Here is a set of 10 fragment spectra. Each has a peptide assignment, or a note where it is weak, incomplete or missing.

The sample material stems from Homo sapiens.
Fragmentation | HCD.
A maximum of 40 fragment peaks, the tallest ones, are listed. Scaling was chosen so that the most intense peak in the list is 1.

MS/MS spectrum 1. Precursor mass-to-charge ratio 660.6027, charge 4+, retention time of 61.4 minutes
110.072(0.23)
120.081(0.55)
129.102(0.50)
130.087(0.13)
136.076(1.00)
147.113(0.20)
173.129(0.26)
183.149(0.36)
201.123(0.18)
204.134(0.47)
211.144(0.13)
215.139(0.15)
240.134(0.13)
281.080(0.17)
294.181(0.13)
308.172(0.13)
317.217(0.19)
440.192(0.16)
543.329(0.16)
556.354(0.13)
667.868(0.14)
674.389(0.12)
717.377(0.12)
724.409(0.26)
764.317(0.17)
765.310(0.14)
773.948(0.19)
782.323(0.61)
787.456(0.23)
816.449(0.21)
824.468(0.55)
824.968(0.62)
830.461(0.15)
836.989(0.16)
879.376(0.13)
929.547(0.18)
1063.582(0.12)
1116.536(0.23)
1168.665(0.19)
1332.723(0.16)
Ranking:
- GLHNMGGDPITVIDEIRDLLYIGK (90%)
Modifications: none
Calculated mass: 2638.3789 Da
Backbone bonds with an ion: 10 of 23
Protein's organism: Homo sapiens
Measured neutral mass: 2638.382 Da
Residues whose order the peaks leave open: G1-H3, N4-D8, D14-Y21
Fragment assignments:
110.072(0.23) immonium H
120.081(0.55) ?
129.102(0.50) y1-18
130.087(0.13) y1-17
136.076(1.00) immonium Y
147.113(0.20) y1
173.129(0.26) int(TV-28)
183.149(0.36) int(PI-28)
201.123(0.18) int(TV)
204.134(0.47) y2
211.144(0.13) int(PI)
215.139(0.15) int(IT)
240.134(0.13) ?
281.080(0.17) ?
294.181(0.13) ?
308.172(0.13) b3
317.217(0.19) y3
440.192(0.16) b9(2+)
543.329(0.16) ?
556.354(0.13) ?
667.868(0.14) y11(2+)
674.389(0.12) ?
717.377(0.12) ?
724.409(0.26) y12(2+)
764.317(0.17) b8-18
765.310(0.14) ?
773.948(0.19) y13(2+)
782.323(0.61) b8
787.456(0.23) ?
816.449(0.21) ?
824.468(0.55) y14(2+)
824.968(0.62) y14(2+) isotope
830.461(0.15) ?
836.989(0.16) ?
879.376(0.13) b9
929.547(0.18) y16(2+)
1063.582(0.12) ?
1116.536(0.23) ?
1168.665(0.19) ?
1332.723(0.16) ?

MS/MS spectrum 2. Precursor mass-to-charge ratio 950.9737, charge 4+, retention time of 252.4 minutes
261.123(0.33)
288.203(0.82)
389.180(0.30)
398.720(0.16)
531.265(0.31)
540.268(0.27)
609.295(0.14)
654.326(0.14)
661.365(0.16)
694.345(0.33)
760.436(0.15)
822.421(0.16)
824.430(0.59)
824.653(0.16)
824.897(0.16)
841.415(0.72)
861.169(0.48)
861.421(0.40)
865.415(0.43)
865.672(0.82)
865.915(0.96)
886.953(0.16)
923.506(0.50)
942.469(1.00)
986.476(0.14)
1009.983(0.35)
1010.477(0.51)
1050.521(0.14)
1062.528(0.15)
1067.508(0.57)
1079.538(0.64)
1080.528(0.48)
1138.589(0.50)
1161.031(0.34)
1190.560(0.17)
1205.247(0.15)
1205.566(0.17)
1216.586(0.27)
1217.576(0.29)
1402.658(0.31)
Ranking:
- TLKYPIEHGIITNWDDMEKIWHHTFYNELR via the M+1 peak (90%)
Modifications: none
Calculated mass: 3798.8617 Da
Backbone bonds with an ion: 12 of 29
Measured neutral mass: 3799.866 Da (M+1 peak)
Residues whose order the peaks leave open: T1-T12, N13-W14, D16-M17, K19-I20, Y26-E28, L29-R30
Fragment assignments:
261.123(0.33) int(YP)
288.203(0.82) y2
389.180(0.30) ?
398.720(0.16) ?
531.265(0.31) y8-18(2+)
540.268(0.27) y8(2+)
609.295(0.14) ?
654.326(0.14) ?
661.365(0.16) ?
694.345(0.33) y5
760.436(0.15) ?
822.421(0.16) y12(2+)
824.430(0.59) ?
824.653(0.16) ?
824.897(0.16) ?
841.415(0.72) y6
861.169(0.48) ?
861.421(0.40) ?
865.415(0.43) ?
865.672(0.82) ?
865.915(0.96) ?
886.953(0.16) y13(2+)
923.506(0.50) ?
942.469(1.00) y7
986.476(0.14) ?
1009.983(0.35) y15(2+)
1010.477(0.51) y15(2+) isotope
1050.521(0.14) ?
1062.528(0.15) ?
1067.508(0.57) y16(2+)
1079.538(0.64) y8
1080.528(0.48) ?
1138.589(0.50) ?
1161.031(0.34) ?
1190.560(0.17) ?
1205.247(0.15) ?
1205.566(0.17) ?
1216.586(0.27) y9
1217.576(0.29) y18(2+)
1402.658(0.31) y10

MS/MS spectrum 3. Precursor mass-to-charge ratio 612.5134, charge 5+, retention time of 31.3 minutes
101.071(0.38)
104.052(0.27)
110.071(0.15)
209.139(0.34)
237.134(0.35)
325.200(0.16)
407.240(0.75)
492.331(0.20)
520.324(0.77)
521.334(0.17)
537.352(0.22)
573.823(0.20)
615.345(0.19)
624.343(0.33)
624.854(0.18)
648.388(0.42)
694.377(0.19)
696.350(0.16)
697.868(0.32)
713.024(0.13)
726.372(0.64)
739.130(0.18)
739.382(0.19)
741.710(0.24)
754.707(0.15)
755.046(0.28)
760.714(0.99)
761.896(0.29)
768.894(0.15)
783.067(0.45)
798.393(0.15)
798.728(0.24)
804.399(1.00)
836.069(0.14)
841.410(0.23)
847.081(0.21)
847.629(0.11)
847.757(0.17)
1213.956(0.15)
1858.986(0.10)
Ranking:
- HVIGLQMGSNRGASQAGM(ox)TGYGRPRQIIS (90%)
Modifications: oxidation on M18
Calculated mass: 3057.5349 Da
Backbone bonds with an ion: 11 of 28
Protein's organism: Homo sapiens
Measured neutral mass: 3057.531 Da
Residues whose order the peaks leave open: H1-V2, I3-G4, S9-Q15, G20-S29
Fragment assignments:
101.071(0.38) immonium Q
104.052(0.27) immonium M
110.071(0.15) immonium H
209.139(0.34) a2
237.134(0.35) b2
325.200(0.16) ?
407.240(0.75) b4
492.331(0.20) a5
520.324(0.77) b5
521.334(0.17) ?
537.352(0.22) ?
573.823(0.20) y10(2+)
615.345(0.19) y11-18(2+)
624.343(0.33) y11(2+)
624.854(0.18) ?
648.388(0.42) b6
694.377(0.19) y13-64(2+)
696.350(0.16) b14-17(2+)
697.868(0.32) y12(2+)
713.024(0.13) ?
726.372(0.64) y13(2+)
739.130(0.18) ?
739.382(0.19) ?
741.710(0.24) y21(3+)
754.707(0.15) ?
755.046(0.28) ?
760.714(0.99) y22(3+)
761.896(0.29) y14(2+)
768.894(0.15) b15(2+)
783.067(0.45) ?
798.393(0.15) ?
798.728(0.24) ?
804.399(1.00) b16(2+)
836.069(0.14) ?
841.410(0.23) ?
847.081(0.21) y24(3+)
847.629(0.11) ?
847.757(0.17) ?
1213.956(0.15) ?
1858.986(0.10) ?

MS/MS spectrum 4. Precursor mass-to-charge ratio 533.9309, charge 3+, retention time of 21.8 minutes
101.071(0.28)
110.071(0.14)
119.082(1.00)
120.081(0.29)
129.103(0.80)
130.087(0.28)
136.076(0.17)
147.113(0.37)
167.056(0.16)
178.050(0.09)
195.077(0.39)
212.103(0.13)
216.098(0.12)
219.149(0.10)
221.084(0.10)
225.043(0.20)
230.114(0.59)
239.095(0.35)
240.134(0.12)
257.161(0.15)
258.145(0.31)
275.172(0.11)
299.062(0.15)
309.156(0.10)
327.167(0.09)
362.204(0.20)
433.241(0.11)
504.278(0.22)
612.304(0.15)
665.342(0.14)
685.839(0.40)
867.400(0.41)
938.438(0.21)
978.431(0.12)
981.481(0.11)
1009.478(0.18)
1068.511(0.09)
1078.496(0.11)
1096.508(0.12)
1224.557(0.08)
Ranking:
- TQFVRFDSDAASQK (99%)
Modifications: none
Calculated mass: 1598.7689 Da
Backbone bonds with an ion: 8 of 13
Measured neutral mass: 1598.771 Da
Residues whose order the peaks leave open: T1-Q2, V4-S8
Fragment assignments:
101.071(0.28) immonium Q
110.071(0.14) ?
119.082(1.00) ?
120.081(0.29) immonium F
129.103(0.80) y1-18
130.087(0.28) y1-17
136.076(0.17) ?
147.113(0.37) y1
167.056(0.16) ?
178.050(0.09) ?
195.077(0.39) ?
212.103(0.13) b2-18
216.098(0.12) ?
219.149(0.10) ?
221.084(0.10) ?
225.043(0.20) ?
230.114(0.59) b2
239.095(0.35) ?
240.134(0.12) ?
257.161(0.15) y2-18
258.145(0.31) y2-17
275.172(0.11) y2
299.062(0.15) ?
309.156(0.10) ?
327.167(0.09) ?
362.204(0.20) y3
433.241(0.11) y4
504.278(0.22) y5
612.304(0.15) y11(2+)
665.342(0.14) ?
685.839(0.40) y12(2+)
867.400(0.41) ?
938.438(0.21) ?
978.431(0.12) ?
981.481(0.11) b8
1009.478(0.18) ?
1068.511(0.09) a9
1078.496(0.11) b9-18
1096.508(0.12) b9
1224.557(0.08) ?

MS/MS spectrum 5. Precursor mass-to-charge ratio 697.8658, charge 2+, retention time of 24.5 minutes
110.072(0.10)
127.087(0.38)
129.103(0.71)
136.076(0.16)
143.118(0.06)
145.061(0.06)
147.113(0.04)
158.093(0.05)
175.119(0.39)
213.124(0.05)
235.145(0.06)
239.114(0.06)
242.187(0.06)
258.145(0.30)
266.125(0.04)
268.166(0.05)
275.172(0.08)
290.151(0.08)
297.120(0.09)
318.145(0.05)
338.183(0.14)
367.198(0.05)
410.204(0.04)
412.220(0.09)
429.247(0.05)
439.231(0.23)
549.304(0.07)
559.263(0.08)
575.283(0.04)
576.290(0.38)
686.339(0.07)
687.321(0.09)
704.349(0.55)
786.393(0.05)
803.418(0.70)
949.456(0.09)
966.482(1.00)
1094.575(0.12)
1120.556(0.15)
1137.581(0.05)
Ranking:
- (carb)-SGLKYVQHTYR (75%)
- SGLK(carb)YVQHTYR (25%)
Protein's organism: Homo sapiens
Measured neutral mass: 1393.717 Da
Fragment assignments (top candidate):
110.072(0.10) immonium H
127.087(0.38) ?
129.103(0.71) ?
136.076(0.16) immonium Y
143.118(0.06) ?
145.061(0.06) ?
147.113(0.04) ?
158.093(0.05) y1-17
175.119(0.39) y1
213.124(0.05) ?
235.145(0.06) ?
239.114(0.06) int(HT)
242.187(0.06) int(LK)
258.145(0.30) ?
266.125(0.04) int(QH)
268.166(0.05) ?
275.172(0.08) ?
290.151(0.08) ?
297.120(0.09) ?
318.145(0.05) ?
338.183(0.14) y2
367.198(0.05) ?
410.204(0.04) ?
412.220(0.09) b4-17
429.247(0.05) b4
439.231(0.23) y3
549.304(0.07) ?
559.263(0.08) y4-17
575.283(0.04) b5-17
576.290(0.38) y4
686.339(0.07) y5-18
687.321(0.09) y5-17
704.349(0.55) y5
786.393(0.05) y6-17
803.418(0.70) y6
949.456(0.09) y7-17
966.482(1.00) y7
1094.575(0.12) y8
1120.556(0.15) ?
1137.581(0.05) ?

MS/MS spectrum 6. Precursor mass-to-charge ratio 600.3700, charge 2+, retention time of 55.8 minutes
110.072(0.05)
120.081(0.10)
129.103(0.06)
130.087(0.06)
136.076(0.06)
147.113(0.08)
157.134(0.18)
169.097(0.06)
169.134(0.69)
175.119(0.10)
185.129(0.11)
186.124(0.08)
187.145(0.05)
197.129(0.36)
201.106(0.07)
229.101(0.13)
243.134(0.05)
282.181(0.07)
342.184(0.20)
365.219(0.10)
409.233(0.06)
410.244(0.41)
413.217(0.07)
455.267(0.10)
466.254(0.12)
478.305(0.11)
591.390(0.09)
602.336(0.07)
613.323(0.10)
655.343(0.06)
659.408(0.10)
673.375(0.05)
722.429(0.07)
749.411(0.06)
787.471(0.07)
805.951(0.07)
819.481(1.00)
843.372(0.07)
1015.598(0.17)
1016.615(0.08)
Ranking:
- LAPVPMIIFAK (90%)
Modifications: none
Calculated mass: 1198.7148 Da
Backbone bonds with an ion: 8 of 10
Protein's organism: Homo sapiens
Measured neutral mass: 1198.725 Da
Residues whose order the peaks leave open: L1-A2, F9-A10
Fragment assignments:
110.072(0.05) ?
120.081(0.10) immonium F
129.103(0.06) y1-18
130.087(0.06) y1-17
136.076(0.06) ?
147.113(0.08) y1
157.134(0.18) a2
169.097(0.06) int(AP)
169.134(0.69) int(PV-28)
175.119(0.10) ?
185.129(0.11) b2
186.124(0.08) ?
187.145(0.05) ?
197.129(0.36) int(PV)
201.106(0.07) int(PM-28)
229.101(0.13) int(PM)
243.134(0.05) ?
282.181(0.07) b3
342.184(0.20) int(PMI)
365.219(0.10) y3
409.233(0.06) ?
410.244(0.41) y7(2+)
413.217(0.07) ?
455.267(0.10) int(PMII)
466.254(0.12) ?
478.305(0.11) b5
591.390(0.09) y5
602.336(0.07) int(PMIIF)
613.323(0.10) ?
655.343(0.06) ?
659.408(0.10) ?
673.375(0.05) int(PMIIFA)
722.429(0.07) b7
749.411(0.06) ?
787.471(0.07) ?
805.951(0.07) ?
819.481(1.00) y7
843.372(0.07) ?
1015.598(0.17) y9
1016.615(0.08) ?

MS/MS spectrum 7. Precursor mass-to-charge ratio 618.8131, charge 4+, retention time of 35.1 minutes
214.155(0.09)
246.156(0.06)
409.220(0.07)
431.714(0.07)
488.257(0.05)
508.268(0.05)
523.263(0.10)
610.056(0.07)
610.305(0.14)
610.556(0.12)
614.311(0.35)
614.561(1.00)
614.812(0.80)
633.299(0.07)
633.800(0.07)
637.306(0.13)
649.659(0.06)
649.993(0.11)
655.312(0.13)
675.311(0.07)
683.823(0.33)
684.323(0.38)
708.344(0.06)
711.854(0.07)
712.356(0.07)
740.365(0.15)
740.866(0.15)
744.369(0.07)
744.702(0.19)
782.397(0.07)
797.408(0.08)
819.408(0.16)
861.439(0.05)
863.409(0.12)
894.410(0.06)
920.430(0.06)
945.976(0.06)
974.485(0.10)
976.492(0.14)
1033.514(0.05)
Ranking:
- QLFHPEQLITGKEDAANNYARG (60%)
Measured neutral mass: 2471.223 Da
Fragment assignments:
214.155(0.09) a2
246.156(0.06) ?
409.220(0.07) ?
431.714(0.07) b7-18(2+)
488.257(0.05) b8-18(2+)
508.268(0.05) b4-18
523.263(0.10) ?
610.056(0.07) ?
610.305(0.14) ?
610.556(0.12) ?
614.311(0.35) parent-18(4+)
614.561(1.00) parent-17(4+)
614.812(0.80) parent-17(4+) isotope
633.299(0.07) y12(2+)
633.800(0.07) y12(2+) isotope
637.306(0.13) ?
649.659(0.06) y18(3+)
649.993(0.11) y18(3+) isotope
655.312(0.13) ?
675.311(0.07) y13-17(2+)
683.823(0.33) y13(2+)
684.323(0.38) y13(2+) isotope
708.344(0.06) ?
711.854(0.07) ?
712.356(0.07) ?
740.365(0.15) y14(2+)
740.866(0.15) y14(2+) isotope
744.369(0.07) y20(3+)
744.702(0.19) ?
782.397(0.07) ?
797.408(0.08) ?
819.408(0.16) ?
861.439(0.05) ?
863.409(0.12) b7-17
894.410(0.06) ?
920.430(0.06) ?
945.976(0.06) ?
974.485(0.10) ?
976.492(0.14) b8-17
1033.514(0.05) y19-18(2+)

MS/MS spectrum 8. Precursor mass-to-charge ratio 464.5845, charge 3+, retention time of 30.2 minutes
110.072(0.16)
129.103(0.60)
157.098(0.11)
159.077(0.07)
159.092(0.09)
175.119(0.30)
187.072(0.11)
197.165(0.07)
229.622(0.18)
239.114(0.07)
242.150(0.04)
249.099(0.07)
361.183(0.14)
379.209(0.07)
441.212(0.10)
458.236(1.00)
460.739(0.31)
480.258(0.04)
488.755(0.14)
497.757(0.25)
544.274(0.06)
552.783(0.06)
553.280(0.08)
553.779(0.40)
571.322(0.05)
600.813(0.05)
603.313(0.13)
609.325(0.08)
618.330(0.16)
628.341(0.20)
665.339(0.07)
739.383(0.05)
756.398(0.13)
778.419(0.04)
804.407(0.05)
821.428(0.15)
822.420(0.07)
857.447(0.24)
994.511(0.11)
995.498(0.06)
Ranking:
- GVLQHTQGLPADR (99%)
Modifications: none
Calculated mass: 1390.7317 Da
Backbone bonds with an ion: 9 of 12
Protein's organism: Homo sapiens
Measured neutral mass: 1390.732 Da
Residues whose order the peaks leave open: G1-V2, L3-Q4, A11-D12
Fragment assignments:
110.072(0.16) immonium H
129.103(0.60) a2
157.098(0.11) b2
159.077(0.07) int(AD-28)
159.092(0.09) ?
175.119(0.30) y1
187.072(0.11) int(AD)
197.165(0.07) ?
229.622(0.18) y4(2+)
239.114(0.07) int(HT)
242.150(0.04) int(LQ)
249.099(0.07) ?
361.183(0.14) y3
379.209(0.07) int(LQH)
441.212(0.10) y4-17
458.236(1.00) y4
460.739(0.31) ?
480.258(0.04) int(LQHT)
488.755(0.14) y9-18(2+)
497.757(0.25) y9(2+)
544.274(0.06) ?
552.783(0.06) y10-18(2+)
553.280(0.08) y10-18(2+) isotope
553.779(0.40) ?
571.322(0.05) y5
600.813(0.05) ?
603.313(0.13) ?
609.325(0.08) ?
618.330(0.16) y11(2+)
628.341(0.20) y6
665.339(0.07) ?
739.383(0.05) ?
756.398(0.13) y7
778.419(0.04) ?
804.407(0.05) b8-17
821.428(0.15) b8
822.420(0.07) ?
857.447(0.24) y8
994.511(0.11) y9
995.498(0.06) ?

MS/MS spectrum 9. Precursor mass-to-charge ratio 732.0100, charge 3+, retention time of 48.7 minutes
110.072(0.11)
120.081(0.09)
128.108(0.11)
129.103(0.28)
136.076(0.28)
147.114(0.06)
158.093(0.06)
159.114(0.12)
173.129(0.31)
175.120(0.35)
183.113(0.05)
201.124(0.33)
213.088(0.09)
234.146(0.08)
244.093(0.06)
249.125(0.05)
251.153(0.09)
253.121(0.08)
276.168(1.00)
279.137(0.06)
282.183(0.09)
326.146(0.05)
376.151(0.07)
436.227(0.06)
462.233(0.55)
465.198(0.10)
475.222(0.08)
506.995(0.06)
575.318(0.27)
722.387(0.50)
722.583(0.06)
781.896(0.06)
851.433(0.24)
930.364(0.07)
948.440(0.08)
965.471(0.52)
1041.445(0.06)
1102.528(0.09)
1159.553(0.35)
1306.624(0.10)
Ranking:
- (ac)-VC(cam)DEDKFRHNEFIGETR (99%)
Modifications: acetylation on the N-terminus and carbamidomethylation on C2
Calculated mass: 2192.9909 Da
Backbone bonds with an ion: 8 of 16
Protein's organism: Homo sapiens
Measured neutral mass: 2193.008 Da
Residues whose order the peaks leave open: V1-R8, G14-E15
Fragment assignments:
110.072(0.11) immonium H
120.081(0.09) immonium F
128.108(0.11) ?
129.103(0.28) ?
136.076(0.28) ?
147.114(0.06) ?
158.093(0.06) y1-17
159.114(0.12) ?
173.129(0.31) ?
175.120(0.35) y1
183.113(0.05) ?
201.124(0.33) ?
213.088(0.09) ?
234.146(0.08) ?
244.093(0.06) int(NE)
249.125(0.05) ?
251.153(0.09) ?
253.121(0.08) ?
276.168(1.00) y2
279.137(0.06) ?
282.183(0.09) ?
326.146(0.05) ?
376.151(0.07) ?
436.227(0.06) ?
462.233(0.55) y4
465.198(0.10) ?
475.222(0.08) ?
506.995(0.06) ?
575.318(0.27) y5
722.387(0.50) y6
722.583(0.06) ?
781.896(0.06) ?
851.433(0.24) y7
930.364(0.07) ?
948.440(0.08) y8-17
965.471(0.52) y8
1041.445(0.06) ?
1102.528(0.09) y9
1159.553(0.35) ?
1306.624(0.10) ?

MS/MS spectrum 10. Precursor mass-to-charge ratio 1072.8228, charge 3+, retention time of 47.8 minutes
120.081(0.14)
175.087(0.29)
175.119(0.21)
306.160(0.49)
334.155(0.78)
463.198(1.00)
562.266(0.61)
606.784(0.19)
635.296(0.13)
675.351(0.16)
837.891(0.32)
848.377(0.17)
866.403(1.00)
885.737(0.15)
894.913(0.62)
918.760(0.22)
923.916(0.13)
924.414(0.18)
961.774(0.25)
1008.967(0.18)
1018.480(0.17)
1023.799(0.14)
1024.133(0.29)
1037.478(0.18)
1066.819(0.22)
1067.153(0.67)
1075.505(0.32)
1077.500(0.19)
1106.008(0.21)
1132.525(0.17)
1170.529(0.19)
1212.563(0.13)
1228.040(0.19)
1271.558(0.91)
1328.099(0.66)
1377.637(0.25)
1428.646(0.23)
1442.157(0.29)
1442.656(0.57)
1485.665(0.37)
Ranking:
- FWEVISDEHGIDPTGTYHGDSDLQ(deam)LDRI (90%)
Modifications: deamidation on Q24
Calculated mass: 3215.4684 Da
Backbone bonds with an ion: 14 of 27
Protein's organism: Homo sapiens
Measured neutral mass: 3215.447 Da
Residues whose order the peaks leave open: I11-D12, P13-Y17, D20-I28
Fragment assignments:
120.081(0.14) immonium F
175.087(0.29) ?
175.119(0.21) ?
306.160(0.49) a2
334.155(0.78) b2
463.198(1.00) b3
562.266(0.61) b4
606.784(0.19) ?
635.296(0.13) y11(2+)
675.351(0.16) b5
837.891(0.32) ?
848.377(0.17) ?
866.403(1.00) ?
885.737(0.15) ?
894.913(0.62) y16(2+)
918.760(0.22) y25(3+)
923.916(0.13) ?
924.414(0.18) ?
961.774(0.25) y26(3+)
1008.967(0.18) y18(2+)
1018.480(0.17) ?
1023.799(0.14) y27(3+)
1024.133(0.29) y27(3+) isotope
1037.478(0.18) y19(2+)
1066.819(0.22) parent-18(3+)
1067.153(0.67) parent-17(3+)
1075.505(0.32) y9
1077.500(0.19) ?
1106.008(0.21) y20(2+)
1132.525(0.17) y10
1170.529(0.19) y21(2+)
1212.563(0.13) ?
1228.040(0.19) y22(2+)
1271.558(0.91) y23(2+)
1328.099(0.66) y24(2+)
1377.637(0.25) y25(2+)
1428.646(0.23) b12
1442.157(0.29) y26(2+)
1442.656(0.57) y26(2+) isotope
1485.665(0.37) ?